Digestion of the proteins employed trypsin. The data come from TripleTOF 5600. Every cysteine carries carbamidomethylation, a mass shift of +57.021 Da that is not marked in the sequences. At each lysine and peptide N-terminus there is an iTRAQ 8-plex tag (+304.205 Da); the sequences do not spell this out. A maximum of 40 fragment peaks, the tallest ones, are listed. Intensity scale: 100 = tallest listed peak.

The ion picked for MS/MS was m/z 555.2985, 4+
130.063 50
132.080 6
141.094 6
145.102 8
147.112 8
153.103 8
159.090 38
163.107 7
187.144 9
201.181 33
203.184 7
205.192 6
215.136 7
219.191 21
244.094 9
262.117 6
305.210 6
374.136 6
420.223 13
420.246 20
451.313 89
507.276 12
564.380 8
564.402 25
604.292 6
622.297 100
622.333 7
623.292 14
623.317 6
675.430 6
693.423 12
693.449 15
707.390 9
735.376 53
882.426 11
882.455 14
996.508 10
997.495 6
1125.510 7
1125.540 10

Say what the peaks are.
y(1) = 451.31; y(2) = 564.40; y(3) = 693.45; b(1) = 420.25; b(2) = 507.28; b(3) = 622.30; b(4) = 735.38; b(5) = 882.46; b(6) = 996.51; b(7) = 1125.54; y(3)-H2O = 675.43; b(3)-H2O = 604.29; a(4) = 707.39; internal NE = 244.09; Imm-W = 159.09

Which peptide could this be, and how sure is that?
DSDLFNEWTIELK (0.99)

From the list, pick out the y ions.
y1, y2 and y3.